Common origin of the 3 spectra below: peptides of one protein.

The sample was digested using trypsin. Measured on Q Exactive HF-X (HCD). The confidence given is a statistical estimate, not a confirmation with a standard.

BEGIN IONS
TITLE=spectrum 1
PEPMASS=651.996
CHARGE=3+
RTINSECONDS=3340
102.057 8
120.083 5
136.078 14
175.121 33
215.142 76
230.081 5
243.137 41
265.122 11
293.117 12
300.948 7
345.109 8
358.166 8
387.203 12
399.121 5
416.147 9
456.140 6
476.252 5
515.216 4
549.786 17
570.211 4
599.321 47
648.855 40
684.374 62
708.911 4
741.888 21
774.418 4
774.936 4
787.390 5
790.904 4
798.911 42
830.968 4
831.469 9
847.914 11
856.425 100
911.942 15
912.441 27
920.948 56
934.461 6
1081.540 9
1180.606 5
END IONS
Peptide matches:
#1 IEDNDAVVFFNFRPDR | confident
Assignments:
- y1 +R, 175.12
- y3 +PD, 387.20
- y7 2+, 476.25
- y8 2+ +F, 549.79
- y9 2+ +V, 599.32
- y10 2+ +V, 648.86
- y11 2+ +A, 684.37
- y12 2+ +D, 741.89
- y13 2+ +N, 798.91
- y14 2+ +D, 856.43
- y15 2+ +E, 920.95
- b2 +IE, 243.14
- b3 +D, 358.17
- y6-NH3, 787.39
- y7-NH3, 934.46
- y8-NH3, 1081.54
- y9-NH3, 1180.61
- y14-NH3 2+, 847.91
- y15-H2O 2+, 911.94
- y15-NH3 2+, 912.44
- b5-NH3, 570.21
- a2, 215.14
- int(DN), 230.08
- int(DND), 345.11
- int(DNDA), 416.15
- immonium E, 102.06
- immonium F, 120.08

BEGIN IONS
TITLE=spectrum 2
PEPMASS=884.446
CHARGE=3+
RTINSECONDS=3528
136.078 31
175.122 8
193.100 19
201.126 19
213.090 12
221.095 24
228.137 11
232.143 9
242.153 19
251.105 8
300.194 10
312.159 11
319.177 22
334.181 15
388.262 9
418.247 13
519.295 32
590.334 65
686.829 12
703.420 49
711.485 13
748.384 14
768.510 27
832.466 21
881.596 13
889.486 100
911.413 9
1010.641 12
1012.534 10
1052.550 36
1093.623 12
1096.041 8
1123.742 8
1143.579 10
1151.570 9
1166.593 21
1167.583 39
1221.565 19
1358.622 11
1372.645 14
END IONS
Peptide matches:
#1 GYIQTLQHAMNDLNYGEIATVSGR | confident
Assignments:
- y1 +R, 175.12
- y2 +G, 232.14
- y3 +S, 319.18
- y4 +V, 418.25
- y5 +T, 519.30
- y6 +A, 590.33
- y7 +I, 703.42
- y8 +E, 832.47
- y9 +G, 889.49
- y10 +Y, 1052.55
- y11 +N, 1166.59
- b2 +GY, 221.10
- b3 +I, 334.18
- b9, 1012.53
- b10 +M, 1143.58
- b12 +ND, 1372.65
- b12 2+, 686.83
- a2, 193.10
- int(TV), 201.13
- int(LN), 228.14
- int(IQ), 242.15
- immonium Y, 136.08

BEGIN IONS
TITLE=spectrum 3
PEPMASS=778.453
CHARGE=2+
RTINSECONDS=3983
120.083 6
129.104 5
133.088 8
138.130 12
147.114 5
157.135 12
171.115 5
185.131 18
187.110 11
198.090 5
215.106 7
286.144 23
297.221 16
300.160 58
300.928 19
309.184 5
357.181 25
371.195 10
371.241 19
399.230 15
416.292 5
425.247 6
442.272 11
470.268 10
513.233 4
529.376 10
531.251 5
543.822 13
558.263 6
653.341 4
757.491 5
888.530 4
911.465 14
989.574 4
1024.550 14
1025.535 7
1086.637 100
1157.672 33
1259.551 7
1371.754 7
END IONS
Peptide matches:
#1 LADVAPTMLDLLGVK | confident
Assignments:
- y1 +K, 147.11
- y4 +LGV, 416.29
- y5 +L, 529.38
- y7 +LD, 757.49
- y8 +M, 888.53
- y9 +T, 989.57
- y10 +P, 1086.64
- y10 2+, 543.82
- y11 +A, 1157.67
- b2 +LA, 185.13
- b3 +D, 300.16
- b4 +V, 399.23
- b5 +A, 470.27
- y1-H2O, 129.10
- a2, 157.14
- a5, 442.27
- int(VA), 171.12
- int(DV-CO), 187.11
- int(DV), 215.11
- int(ADV), 286.14
- int(ADVA), 357.18
- int(PTMLD), 558.26

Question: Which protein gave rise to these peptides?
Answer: 2,3-bisphosphoglycerate-independent phosphoglycerate mutase (gpmI, A0A2R7ZYQ7, Carnobacterium divergens).

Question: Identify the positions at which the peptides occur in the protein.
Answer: GYIQTLQHAMNDLNYGEIATVSGR (162-185), IEDNDAVVFFNFRPDR (248-263), LADVAPTMLDLLGVK (482-496).

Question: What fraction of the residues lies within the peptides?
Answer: Coverage by residue: 55 of 509 (11%).